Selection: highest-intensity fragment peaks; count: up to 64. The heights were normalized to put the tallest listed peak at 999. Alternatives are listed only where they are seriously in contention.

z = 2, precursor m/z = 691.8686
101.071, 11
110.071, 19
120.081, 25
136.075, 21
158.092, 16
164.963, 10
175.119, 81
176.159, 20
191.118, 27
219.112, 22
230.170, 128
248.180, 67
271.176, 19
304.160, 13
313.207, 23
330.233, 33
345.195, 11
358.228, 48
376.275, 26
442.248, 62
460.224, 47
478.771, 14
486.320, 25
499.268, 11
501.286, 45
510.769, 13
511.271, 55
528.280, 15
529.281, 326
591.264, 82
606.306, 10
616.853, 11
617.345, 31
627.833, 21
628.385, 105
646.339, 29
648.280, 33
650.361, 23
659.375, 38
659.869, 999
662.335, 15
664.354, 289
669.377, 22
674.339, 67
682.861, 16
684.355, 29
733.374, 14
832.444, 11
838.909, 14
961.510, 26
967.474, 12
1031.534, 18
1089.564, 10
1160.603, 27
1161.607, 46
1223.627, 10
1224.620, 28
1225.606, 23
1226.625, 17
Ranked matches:
* (+229.16)-QM(+15.99)VEYAQLR (probable)
Mods: a TMT 6/10/11-plex tag on the N-terminus and oxidation on M2
Formula: C57[13C]4H100N15[15N]O18S
Calculated monoisotopic mass: 1381.7227 Da
Precursor mass error: -0.0 ppm
Explained intensity: 45%
Bond coverage: 4 of 8
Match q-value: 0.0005
Assigned peaks:
101.071  immonium Q
136.075  immonium Y
158.092  y1-NH3
175.119  y1
230.170  cleaved tag
271.176  y2-NH3
330.233  a1
358.228  b1
650.361  y5
659.869  prec-CH4SO++
669.377  b4-CH4SO
682.861  prec-H2O++
733.374  b4
832.444  b5-CH4SO
961.510  y8-CH4SO
967.474  b6
1031.534  b7-CH4SO

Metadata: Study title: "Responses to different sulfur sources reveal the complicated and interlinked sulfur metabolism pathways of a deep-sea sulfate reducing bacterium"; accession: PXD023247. Sample organism: Oceanidesulfovibrio marinus. Sample conditions: run type: fraction series; strain: CS1; material: cells. Protein digestion was performed with trypsin. For these measurements the instrument was Q Exactive Plus and fragmentation was done by HCD.